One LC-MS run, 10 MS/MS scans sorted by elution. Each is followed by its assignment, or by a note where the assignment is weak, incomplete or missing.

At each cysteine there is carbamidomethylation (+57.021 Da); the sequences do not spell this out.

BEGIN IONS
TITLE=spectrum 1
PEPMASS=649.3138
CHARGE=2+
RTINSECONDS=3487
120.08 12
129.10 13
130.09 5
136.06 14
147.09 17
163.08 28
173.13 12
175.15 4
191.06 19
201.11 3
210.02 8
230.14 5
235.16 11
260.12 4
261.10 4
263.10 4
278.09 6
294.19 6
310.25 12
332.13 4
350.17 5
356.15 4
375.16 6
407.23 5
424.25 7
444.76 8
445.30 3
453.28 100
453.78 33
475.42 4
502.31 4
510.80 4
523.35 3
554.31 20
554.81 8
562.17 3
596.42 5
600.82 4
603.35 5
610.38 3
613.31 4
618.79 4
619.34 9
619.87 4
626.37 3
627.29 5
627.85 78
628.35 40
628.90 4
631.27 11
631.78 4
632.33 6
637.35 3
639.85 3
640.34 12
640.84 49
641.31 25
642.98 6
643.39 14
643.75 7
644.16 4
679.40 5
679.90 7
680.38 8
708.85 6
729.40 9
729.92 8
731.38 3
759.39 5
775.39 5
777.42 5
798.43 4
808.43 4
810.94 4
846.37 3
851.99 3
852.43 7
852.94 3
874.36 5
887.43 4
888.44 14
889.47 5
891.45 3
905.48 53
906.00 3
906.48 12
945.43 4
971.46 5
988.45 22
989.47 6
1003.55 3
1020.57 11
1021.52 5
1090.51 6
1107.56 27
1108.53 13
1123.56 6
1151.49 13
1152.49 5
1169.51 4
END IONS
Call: (carb)-FSDPERVNYK, 85%
Peaks accounted for: 120.08: imm. F | 129.10: y1-H2O | 136.06: imm. Y | 147.09: y1 | 163.08: a1 | 191.06: b1 | 260.12: b2-H2O | 278.09: b2 | 310.25: y2 | 375.16: b3-H2O | 407.23: y3-NH3 | 424.25: y3 | 453.28: y7++ | 523.35: y4 | 554.31: y9++ | 619.34: b5 | 640.34: precursor-H2O++ | 679.40: y5 | 775.39: b6 | 808.43: y6 | 846.37: a7 | 874.36: b7 | 887.43: y7-H2O | 888.44: y7-NH3 | 889.47: y7-NH3 iso1 | 905.48: y7 | 971.46: b8-NH3 | 988.45: b8 | 989.47: b8 iso1 | 1003.55: y8-NH3 | 1020.57: y8 | 1021.52: y8 iso1 | 1090.51: y9-NH3 | 1107.56: y9 | 1108.53: y9 iso1 | 1123.56: a9 | 1151.49: b9 | 1152.49: b9 iso1

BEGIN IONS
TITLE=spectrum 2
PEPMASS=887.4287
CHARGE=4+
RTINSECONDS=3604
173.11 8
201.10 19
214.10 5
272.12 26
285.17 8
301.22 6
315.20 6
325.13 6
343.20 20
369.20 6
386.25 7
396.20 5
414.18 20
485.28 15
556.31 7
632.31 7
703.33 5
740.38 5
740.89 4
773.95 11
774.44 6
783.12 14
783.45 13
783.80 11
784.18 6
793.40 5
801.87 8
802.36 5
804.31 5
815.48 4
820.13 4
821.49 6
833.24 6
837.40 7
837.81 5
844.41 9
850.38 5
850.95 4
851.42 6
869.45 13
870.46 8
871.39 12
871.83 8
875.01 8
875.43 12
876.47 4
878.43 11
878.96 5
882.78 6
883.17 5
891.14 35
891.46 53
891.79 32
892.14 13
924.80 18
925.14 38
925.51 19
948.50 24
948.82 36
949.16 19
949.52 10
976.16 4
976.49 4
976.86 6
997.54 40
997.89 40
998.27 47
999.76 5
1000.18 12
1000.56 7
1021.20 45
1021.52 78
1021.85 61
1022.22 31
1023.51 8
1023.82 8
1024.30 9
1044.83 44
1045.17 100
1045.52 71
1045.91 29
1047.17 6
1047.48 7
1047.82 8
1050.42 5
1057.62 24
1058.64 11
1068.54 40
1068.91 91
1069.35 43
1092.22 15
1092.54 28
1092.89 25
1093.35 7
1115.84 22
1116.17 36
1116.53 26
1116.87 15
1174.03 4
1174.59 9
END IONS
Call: AEAAAAAM(ox)ATPARPGEAEDAAERPLQDEPAAAAGPGK via the M+1 peak, 75%
Peaks accounted for: 173.11: a2 | 201.10: b2 | 272.12: b3 | 301.22: y3 | 325.13: b4-H2O | 343.20: b4 | 396.20: b5-H2O | 414.18: b5 | 485.28: b6 | 556.31: b7 | 703.33: b8 | 774.44: b9 | 783.12: y24+++ | 850.38: y10-H2O | 851.42: y10-NH3 | 875.01: y18++ | 875.43: b10 | 876.47: b10 iso1 | 891.46: y27+++ | 925.14: y28+++ | 948.82: y29+++ | 997.89: y30+++ | 1021.52: y31+++ | 1045.17: y32+++ | 1068.91: y33+++ | 1092.54: y34+++ | 1116.17: y35+++ | 1174.03: y24++

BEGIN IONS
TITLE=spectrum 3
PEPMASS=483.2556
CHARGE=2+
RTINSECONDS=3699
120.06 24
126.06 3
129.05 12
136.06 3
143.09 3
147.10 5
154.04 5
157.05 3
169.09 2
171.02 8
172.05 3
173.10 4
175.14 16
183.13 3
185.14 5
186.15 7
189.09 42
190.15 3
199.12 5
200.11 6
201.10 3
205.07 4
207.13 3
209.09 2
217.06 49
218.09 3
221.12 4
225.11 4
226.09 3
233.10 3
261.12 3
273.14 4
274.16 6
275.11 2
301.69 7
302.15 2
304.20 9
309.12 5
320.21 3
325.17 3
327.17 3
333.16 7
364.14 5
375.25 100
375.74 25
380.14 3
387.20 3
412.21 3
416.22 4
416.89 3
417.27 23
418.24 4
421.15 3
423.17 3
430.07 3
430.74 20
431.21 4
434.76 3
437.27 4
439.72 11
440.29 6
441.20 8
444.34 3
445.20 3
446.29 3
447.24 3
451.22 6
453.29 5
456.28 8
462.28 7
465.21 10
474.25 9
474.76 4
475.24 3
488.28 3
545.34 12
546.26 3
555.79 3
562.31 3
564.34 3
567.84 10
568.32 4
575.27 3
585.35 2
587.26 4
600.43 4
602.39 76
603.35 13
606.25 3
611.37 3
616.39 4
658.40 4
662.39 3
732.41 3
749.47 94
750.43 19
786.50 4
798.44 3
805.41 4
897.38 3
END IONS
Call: SEFGKLER, 99%
Peaks accounted for: 120.06: imm. F | 175.14: y1 | 189.09: a2 | 199.12: b2-H2O | 217.06: b2 | 304.20: y2 | 364.14: b3 | 375.25: y6++ | 417.27: y3 | 418.24: y3 iso1 | 421.15: b4 | 430.74: y7-H2O++ | 439.72: y7++ | 474.25: precursor-H2O++ | 545.34: y4 | 546.26: y4 iso1 | 585.35: y5-NH3 | 602.39: y5 | 603.35: y5 iso1 | 662.39: b6 | 732.41: y6-NH3 | 749.47: y6 | 750.43: y6 iso1

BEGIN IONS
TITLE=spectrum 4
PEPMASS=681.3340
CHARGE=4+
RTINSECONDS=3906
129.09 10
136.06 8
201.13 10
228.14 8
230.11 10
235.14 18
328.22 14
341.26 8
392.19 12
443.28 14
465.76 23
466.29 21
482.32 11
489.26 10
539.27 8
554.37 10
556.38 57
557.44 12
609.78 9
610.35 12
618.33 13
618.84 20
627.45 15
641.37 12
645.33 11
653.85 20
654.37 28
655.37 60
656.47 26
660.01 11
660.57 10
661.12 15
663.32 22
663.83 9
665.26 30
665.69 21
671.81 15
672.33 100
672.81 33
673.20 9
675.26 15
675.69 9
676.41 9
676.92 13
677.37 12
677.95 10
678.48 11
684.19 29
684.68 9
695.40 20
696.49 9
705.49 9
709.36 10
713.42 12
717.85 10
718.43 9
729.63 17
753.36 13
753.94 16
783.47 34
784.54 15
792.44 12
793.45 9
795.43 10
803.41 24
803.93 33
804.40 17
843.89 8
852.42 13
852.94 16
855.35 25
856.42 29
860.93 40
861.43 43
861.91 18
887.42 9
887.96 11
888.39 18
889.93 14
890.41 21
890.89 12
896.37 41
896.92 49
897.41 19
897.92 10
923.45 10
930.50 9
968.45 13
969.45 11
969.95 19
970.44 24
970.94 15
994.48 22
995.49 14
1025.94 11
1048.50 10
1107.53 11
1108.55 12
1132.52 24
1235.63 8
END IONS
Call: KENALVQM(ox)ADGNQAQLAMSHLNGHK via the M+1 peak, 45% or KENALVQM(ox)ADGN(deam)QAQLAMSHLNGHK, 30% or KENALVQM(ox)ADGNQ(deam)AQLAMSHLNGHK, 10%
Peaks accounted for, assuming the first: 230.11: a2 | 328.22: b6++ | 341.26: y3 | 443.28: b4 | 465.76: b8++ | 556.38: b5 | 557.44: b5 iso1 | 653.85: y12++ | 655.37: b6 | 656.47: b6 iso1 | 676.92: precursor-H2O++++ | 705.49: y6 | 717.85: y13++ | 783.47: b7 | 784.54: b7 iso1 | 792.44: y7 | 803.41: y15++ | 860.93: y16++ | 896.92: y17++ | 923.45: y8 | 930.50: b8 | 969.95: y18++ | 994.48: y9 | 995.49: y9 iso1 | 1107.53: y10 | 1235.63: y11

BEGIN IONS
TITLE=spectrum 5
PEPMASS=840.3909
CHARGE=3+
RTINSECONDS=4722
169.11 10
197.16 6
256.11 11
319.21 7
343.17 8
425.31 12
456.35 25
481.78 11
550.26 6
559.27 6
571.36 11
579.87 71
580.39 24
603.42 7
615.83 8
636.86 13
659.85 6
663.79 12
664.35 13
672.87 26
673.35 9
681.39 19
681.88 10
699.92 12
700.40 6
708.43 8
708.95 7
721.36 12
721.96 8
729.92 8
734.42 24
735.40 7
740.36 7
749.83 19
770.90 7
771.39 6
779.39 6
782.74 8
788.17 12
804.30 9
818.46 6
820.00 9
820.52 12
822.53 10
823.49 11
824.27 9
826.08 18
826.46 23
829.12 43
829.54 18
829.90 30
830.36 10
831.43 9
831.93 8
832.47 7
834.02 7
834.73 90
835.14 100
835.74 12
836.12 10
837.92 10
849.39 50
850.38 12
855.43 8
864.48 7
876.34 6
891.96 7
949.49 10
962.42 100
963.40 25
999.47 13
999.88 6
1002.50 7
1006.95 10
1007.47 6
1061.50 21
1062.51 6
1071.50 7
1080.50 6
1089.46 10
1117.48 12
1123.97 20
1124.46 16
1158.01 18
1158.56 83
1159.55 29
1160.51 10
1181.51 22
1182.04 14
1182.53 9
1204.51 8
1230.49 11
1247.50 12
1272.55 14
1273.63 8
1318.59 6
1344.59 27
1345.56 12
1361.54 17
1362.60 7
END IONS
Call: R(cit)DSFDDRGPSLNPVLDYDHGSR, 90%
Peaks accounted for: 256.11: b2-NH3 | 319.21: y3 | 343.17: b3-NH3 | 425.31: y7++ or y11+++ | 456.35: y4 | 481.78: y8++ | 571.36: y5 | 579.87: y10++ | 636.86: y11++ | 681.39: b12++ | 729.92: b13++ | 734.42: y6 | 735.40: y6 iso1 | 779.39: b14++ | 834.73: precursor-H2O+++ | 849.39: y7 | 850.38: y7 iso1 | 876.34: b7-NH3 | 891.96: y16++ | 949.49: y17++ | 962.42: y8 | 963.40: y8 iso1 | 1006.95: y18++ | 1061.50: y9 | 1062.51: y9 iso1 | 1071.50: y19-H2O++ | 1080.50: y19++ | 1117.48: b10-NH3 | 1123.97: y20++ | 1158.56: y10 | 1159.55: y10 iso1 | 1181.51: y21++ | 1247.50: b11 | 1272.55: y11 | 1273.63: y11 iso1 | 1361.54: b12 | 1362.60: b12 iso1

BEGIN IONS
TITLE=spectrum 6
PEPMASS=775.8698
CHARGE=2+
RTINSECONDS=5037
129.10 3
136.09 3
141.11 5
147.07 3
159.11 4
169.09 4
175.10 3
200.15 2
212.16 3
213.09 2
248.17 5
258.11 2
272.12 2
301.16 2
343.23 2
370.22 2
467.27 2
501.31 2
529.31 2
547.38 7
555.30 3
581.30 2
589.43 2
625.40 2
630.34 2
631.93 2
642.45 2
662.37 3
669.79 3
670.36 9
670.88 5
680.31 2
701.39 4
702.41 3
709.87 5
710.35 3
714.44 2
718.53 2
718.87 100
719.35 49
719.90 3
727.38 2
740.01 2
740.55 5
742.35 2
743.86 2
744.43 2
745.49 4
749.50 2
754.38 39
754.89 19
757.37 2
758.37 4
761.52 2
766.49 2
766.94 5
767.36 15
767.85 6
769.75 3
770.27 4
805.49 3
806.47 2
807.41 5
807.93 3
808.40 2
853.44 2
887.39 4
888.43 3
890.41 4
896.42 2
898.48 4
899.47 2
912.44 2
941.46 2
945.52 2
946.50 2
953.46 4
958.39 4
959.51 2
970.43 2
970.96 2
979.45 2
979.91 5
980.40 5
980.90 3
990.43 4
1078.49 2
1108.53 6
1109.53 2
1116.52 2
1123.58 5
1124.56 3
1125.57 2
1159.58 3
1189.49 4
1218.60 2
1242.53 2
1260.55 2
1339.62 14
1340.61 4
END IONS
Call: no reliable match

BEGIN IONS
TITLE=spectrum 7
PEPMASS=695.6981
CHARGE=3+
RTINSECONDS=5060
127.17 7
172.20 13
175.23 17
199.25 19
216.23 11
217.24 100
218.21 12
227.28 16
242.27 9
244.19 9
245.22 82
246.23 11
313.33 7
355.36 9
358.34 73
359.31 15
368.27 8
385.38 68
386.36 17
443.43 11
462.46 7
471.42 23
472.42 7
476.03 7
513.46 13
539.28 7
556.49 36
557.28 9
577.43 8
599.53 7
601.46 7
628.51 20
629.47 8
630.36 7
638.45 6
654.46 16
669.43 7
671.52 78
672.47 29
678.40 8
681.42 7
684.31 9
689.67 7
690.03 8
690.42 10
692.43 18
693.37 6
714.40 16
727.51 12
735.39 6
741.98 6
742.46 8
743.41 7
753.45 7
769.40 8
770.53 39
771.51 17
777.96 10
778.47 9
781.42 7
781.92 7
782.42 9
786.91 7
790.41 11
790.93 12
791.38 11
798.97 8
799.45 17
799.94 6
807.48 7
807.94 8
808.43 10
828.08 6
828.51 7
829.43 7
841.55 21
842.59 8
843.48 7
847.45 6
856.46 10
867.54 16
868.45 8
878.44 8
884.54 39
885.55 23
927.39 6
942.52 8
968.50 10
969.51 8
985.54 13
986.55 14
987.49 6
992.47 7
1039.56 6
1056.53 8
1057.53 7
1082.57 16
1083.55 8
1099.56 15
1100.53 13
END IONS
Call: unassigned

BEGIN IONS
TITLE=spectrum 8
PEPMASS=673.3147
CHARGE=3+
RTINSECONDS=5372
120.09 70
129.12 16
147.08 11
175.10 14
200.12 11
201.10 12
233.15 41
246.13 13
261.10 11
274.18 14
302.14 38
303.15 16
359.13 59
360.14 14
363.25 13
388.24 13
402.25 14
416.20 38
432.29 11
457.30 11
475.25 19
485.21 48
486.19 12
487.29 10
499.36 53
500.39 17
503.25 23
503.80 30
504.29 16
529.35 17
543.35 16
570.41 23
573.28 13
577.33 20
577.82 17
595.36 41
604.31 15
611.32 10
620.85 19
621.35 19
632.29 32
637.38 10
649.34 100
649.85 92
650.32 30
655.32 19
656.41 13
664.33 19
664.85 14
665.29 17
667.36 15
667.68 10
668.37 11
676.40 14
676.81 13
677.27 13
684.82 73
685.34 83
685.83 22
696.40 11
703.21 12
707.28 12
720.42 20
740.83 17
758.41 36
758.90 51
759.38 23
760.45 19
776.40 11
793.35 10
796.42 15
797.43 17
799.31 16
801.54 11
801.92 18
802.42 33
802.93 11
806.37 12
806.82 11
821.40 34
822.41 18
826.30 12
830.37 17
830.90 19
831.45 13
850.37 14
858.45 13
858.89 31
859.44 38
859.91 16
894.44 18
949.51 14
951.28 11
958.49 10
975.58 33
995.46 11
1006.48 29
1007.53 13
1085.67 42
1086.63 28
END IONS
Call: GN(-nh3)FGGSFAGSFGGAGGHAPGVAR, 70%
Peaks accounted for: 120.09: imm. F | 175.10: y1 | 246.13: y2 | 302.14: b3 | 359.13: b4 | 360.14: b4 iso1 | 402.25: y4 | 416.20: b5 | 475.25: y11++ or a6 | 485.21: b6-H2O | 499.36: y5 | 500.39: y5 iso1 | 503.25: b6 | 503.80: y12++ | 570.41: y6 | 577.33: y13++ | 620.85: y14++ | 632.29: b7-H2O | 649.34: y15++ | 685.34: y16++ | 758.41: y17++ | 801.92: y18++ | 821.40: y9 | 822.41: y9 iso1 | 830.37: y19++ | 858.89: y20++ | 949.51: y11 | 1006.48: y12 | 1007.53: y12 iso1

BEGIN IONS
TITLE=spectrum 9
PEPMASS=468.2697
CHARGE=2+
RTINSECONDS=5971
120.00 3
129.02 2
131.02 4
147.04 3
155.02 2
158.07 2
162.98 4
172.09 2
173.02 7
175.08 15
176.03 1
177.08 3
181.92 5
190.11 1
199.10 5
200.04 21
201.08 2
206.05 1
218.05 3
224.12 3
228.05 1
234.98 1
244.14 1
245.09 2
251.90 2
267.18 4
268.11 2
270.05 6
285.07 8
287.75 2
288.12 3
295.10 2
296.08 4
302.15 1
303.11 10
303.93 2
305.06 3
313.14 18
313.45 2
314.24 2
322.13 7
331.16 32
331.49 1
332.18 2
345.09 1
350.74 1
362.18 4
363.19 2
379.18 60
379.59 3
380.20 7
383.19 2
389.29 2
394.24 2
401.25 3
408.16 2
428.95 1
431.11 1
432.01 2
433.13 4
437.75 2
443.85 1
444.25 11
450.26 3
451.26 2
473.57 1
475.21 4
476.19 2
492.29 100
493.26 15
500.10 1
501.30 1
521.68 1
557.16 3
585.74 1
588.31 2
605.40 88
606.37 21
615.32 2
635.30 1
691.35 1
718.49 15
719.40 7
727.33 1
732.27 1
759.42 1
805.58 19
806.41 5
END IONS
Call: (carb)-SSLLLGFR, 90%
Peaks accounted for: 120.00: imm. F | 131.02: b1 | 175.08: y1 | 200.04: b2-H2O | 218.05: b2 | 303.11: a3 or y5++ | 313.14: b3-H2O | 322.13: y2 | 331.16: b3 | 362.18: y3-NH3 | 379.18: y3 | 444.25: b4 | 475.21: y4-NH3 | 476.19: y4-NH3 iso1 | 492.29: y4 | 493.26: y4 iso1 | 588.31: y5-NH3 | 605.40: y5 | 606.37: y5 iso1 | 718.49: y6 | 719.40: y6 iso1 | 805.58: y7 | 806.41: y7 iso1

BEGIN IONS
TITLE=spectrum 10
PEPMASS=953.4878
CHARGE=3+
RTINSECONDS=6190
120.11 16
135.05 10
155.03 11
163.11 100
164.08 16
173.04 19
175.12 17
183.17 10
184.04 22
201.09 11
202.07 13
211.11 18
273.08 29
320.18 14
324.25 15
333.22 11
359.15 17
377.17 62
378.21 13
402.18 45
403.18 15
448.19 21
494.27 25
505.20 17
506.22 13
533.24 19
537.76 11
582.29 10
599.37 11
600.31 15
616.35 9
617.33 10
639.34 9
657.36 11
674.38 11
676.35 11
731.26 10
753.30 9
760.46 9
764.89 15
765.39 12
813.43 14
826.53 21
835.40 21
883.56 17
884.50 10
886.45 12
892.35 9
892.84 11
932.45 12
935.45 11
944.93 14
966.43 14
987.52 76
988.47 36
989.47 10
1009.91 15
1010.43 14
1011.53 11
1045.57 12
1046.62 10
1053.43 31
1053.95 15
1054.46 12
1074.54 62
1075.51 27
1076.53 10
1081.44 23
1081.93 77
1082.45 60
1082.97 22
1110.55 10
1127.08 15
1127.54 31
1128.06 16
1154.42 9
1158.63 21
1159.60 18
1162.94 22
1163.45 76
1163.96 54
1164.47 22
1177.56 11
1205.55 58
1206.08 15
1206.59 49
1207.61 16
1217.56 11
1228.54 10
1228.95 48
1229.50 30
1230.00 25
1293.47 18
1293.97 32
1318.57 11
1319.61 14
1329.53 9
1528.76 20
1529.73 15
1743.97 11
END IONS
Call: (carb)-EFGAGPLFNQILPLLMSPTLEDQER, 90%
Peaks accounted for: 120.11: imm. F | 173.04: b1 | 175.12: y1 | 320.18: b2 | 359.15: b3-H2O | 377.17: b3 | 378.21: b3 iso1 | 448.19: b4 | 494.27: y8++ | 505.20: b5 | 537.76: y9++ | 676.35: y5 | 764.89: y13++ | 987.52: y8 | 988.47: y8 iso1 | 1074.54: y9 | 1075.51: y9 iso1 | 1177.56: y20++ | 1205.55: y10 | 1206.08: y21++ | 1217.56: b11 | 1318.57: y11 | 1528.76: y13 | 1529.73: y13 iso1

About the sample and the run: The material is from Homo sapiens. Proteins were cut into peptides with trypsin. Tandem mass spectra were obtained on Orbitrap Fusion Lumos by means of HCD fragmentation. The fragment scans are low resolution (about ±0.5 m/z).